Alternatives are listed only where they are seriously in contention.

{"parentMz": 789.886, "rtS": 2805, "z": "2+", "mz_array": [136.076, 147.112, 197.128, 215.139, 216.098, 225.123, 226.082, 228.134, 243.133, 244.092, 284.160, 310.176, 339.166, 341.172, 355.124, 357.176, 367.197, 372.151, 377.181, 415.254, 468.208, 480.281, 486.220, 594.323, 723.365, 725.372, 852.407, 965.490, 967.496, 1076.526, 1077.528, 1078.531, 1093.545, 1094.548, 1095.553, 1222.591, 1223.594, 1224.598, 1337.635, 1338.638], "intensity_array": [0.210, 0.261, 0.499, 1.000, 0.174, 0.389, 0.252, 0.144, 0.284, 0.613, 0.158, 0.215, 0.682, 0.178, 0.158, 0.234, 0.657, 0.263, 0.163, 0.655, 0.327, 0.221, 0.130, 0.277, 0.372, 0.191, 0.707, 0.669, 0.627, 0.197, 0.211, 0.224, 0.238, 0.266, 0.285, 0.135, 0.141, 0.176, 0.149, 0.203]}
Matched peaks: {"136.076": "Y immonium", "147.112": "y1", "215.139": "a2", "216.098": "int(NE-CO)", "225.123": "b2-H2O", "226.082": "int(NE-H2O)", "228.134": "int(LN)", "243.133": "b2", "244.092": "int(NE)", "310.176": "y2", "339.166": "b3-H2O", "357.176": "b3", "367.197": "y3", "372.151": "int(NEQ)", "468.208": "b4-H2O", "480.281": "y4", "486.220": "b4", "594.323": "y5", "723.365": "y6", "852.407": "y7", "965.490": "y8", "1076.526": "y9-NH3", "1077.528": "y9-NH3 M+1", "1078.531": "y9-NH3 M+2", "1093.545": "y9", "1094.548": "y9 M+1", "1095.553": "y9 M+2", "1222.591": "y10", "1223.594": "y10 M+1", "1224.598": "y10 M+2"}
Peptide call: ELNEQLEENLGYK (99%)
Modifications: none | Formula: C68H107N17O26 | Calculated mass: 1577.7573 Da | Bonds covered: 11 of 12 | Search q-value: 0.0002 | From protein: Phosphoenolpyruvate carboxylase (ppc, Q8X743) | Protein positions: 223-235 | Neutral mass: 1577.757 Da | Residues whose order the peaks leave open: E1-L2

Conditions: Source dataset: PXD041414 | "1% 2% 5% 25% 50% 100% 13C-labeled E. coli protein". The sample was taken from Escherichia coli. Sample conditions: material: cells; medium: M9 minimal medium with glucose; extract: TCA-acetone protein extract, FASP tryptic digest; treatment: 13C-glucose labelling; dose: 5% 13C atom abundance. Enzyme: trypsin. Instrument: Orbitrap Fusion (fragmentation by HCD).